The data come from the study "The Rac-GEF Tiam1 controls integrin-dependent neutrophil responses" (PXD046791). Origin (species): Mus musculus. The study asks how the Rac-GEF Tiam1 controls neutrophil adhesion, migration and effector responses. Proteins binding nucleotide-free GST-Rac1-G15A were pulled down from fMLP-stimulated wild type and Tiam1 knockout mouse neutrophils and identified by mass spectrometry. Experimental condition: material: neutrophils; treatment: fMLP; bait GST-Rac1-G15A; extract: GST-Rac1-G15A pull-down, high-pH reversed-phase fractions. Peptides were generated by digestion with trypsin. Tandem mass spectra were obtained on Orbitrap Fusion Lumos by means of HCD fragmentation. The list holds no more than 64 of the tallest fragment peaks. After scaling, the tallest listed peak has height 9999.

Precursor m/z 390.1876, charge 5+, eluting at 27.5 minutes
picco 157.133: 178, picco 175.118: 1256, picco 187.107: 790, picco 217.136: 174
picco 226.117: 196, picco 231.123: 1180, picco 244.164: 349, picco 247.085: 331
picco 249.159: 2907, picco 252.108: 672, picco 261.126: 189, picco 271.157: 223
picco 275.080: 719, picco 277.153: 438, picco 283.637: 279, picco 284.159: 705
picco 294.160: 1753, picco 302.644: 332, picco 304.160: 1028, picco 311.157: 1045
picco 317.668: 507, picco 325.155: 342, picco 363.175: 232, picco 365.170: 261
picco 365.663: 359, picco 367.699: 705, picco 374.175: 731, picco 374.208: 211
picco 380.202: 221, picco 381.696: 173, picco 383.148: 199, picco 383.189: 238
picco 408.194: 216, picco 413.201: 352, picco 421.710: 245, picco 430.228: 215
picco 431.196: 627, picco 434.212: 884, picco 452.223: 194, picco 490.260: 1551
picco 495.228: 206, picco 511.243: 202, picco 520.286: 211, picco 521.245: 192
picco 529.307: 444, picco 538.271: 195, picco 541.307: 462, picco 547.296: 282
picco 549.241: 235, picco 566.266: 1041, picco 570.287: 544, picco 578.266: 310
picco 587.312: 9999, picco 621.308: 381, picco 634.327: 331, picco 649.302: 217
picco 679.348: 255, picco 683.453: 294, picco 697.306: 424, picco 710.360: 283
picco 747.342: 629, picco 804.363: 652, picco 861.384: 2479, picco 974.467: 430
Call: YIADKHNMLGGC(cam)PK(cm)ER (75%)
Precursor neutral mass: 1945.902 Da
Fragment matches: 175.118: y1 | 249.159: a2 | 252.108: int(HN) | 275.080: int(GGC(cam)) | 277.153: b2 | 284.159: int(PK(cm)) | 294.160: y4^2 | 304.160: y2 | 325.155: b8^3 | 365.170: y5-18^2 | 365.663: y5-17^2 | 374.175: y5^2 | 380.202: int(KHN) | 383.148: int(HNM) | 413.201: b7-17^2 | 421.710: b7^2 | 431.196: y7^2 | 452.223: int(ADKH) | 490.260: y3 | 495.228: int(DKHN) | 511.243: int(KHNM) | 570.287: y4-17 | 587.312: y4 | 710.360: b6-18 | 747.342: y5 | 804.363: y6 | 861.384: y7 | 974.467: y8